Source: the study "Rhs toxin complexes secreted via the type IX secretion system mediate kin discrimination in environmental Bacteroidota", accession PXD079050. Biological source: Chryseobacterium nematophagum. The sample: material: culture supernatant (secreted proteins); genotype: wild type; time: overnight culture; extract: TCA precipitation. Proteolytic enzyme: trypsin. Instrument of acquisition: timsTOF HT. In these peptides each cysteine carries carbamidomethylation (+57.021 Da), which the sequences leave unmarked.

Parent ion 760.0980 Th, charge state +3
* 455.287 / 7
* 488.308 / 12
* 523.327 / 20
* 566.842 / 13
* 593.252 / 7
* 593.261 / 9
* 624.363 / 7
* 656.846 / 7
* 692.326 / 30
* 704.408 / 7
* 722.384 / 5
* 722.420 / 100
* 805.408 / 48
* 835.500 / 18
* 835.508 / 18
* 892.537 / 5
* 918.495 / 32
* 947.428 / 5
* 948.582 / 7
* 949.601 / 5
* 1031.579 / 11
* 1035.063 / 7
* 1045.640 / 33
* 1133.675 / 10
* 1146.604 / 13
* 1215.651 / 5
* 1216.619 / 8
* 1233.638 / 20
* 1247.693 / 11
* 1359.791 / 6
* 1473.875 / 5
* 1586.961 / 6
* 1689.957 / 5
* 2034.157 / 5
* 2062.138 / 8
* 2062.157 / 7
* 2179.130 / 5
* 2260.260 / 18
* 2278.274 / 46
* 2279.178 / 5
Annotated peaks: 1359.791 (y12); 2034.157 (y18); 593.252 (b5); 692.326 (b6); 805.408 (b7); 918.495 (b8); 1031.579 (b9); 1146.604 (b10); 1233.638 (b11); 722.384 (b13 2+); 704.408 (y6-NH3); 1216.619 (b11-NH3); 656.846 (b12-H2O 2+); 455.287 (internal EVLL)
Suggested sequence: DKGYEVLLLDSPIIPHVIQK selected as M+1, probability 0.90
Modified residues: none
Bonds covered: 9 of 19
Order taken from the database: D1-K2, G3-E5, P12-I13, I14-K20